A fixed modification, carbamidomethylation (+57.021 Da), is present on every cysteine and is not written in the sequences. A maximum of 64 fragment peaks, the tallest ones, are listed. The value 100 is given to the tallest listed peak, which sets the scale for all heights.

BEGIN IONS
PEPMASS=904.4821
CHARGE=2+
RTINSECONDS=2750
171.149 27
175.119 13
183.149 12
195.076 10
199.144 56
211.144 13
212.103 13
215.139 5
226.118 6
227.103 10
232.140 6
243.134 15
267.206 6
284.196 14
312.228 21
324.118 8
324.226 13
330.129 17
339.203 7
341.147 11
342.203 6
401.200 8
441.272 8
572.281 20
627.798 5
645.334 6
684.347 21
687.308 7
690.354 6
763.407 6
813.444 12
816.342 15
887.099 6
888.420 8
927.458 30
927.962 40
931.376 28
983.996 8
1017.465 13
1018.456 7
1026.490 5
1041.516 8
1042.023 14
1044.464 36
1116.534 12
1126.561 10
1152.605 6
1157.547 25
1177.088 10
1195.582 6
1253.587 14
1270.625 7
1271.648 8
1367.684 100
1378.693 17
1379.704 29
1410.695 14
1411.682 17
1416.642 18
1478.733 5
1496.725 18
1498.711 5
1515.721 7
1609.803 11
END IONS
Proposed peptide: VVIEPLLIDEDYYAR (confidence 90%)
Modified residues: none
Chemical formula: C84H130N18O26
Calculated monoisotopic mass: 1806.9404 Da
Explained intensity: 50%
Cleavages seen: 10 of 14
Protein match: Splicing factor 3B subunit 1 (SF3B1, O75533)
Protein positions: 576-590
Neutral mass: 1806.950 Da
Annotation: y1+ = 175.12, y4+ = 572.28, y5+ = 687.31, y7+ = 931.38, y8+ = 1044.46, y9+ = 1157.55, y10+ = 1270.63, y11+ = 1367.68, y11++ = 684.35, y12+ = 1496.73, y13+ = 1609.80, b2+ = 199.14, b3+ = 312.23, b4+ = 441.27, a2+ = 171.15, int PL-CO = 183.15, int PL = 211.14, int IE-CO = 215.14, int EP = 227.10, int IE = 243.13, int PLL = 324.23, int VIE = 342.20

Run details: Taxonomy: Homo sapiens. The technique used to fragment the peptides was HCD.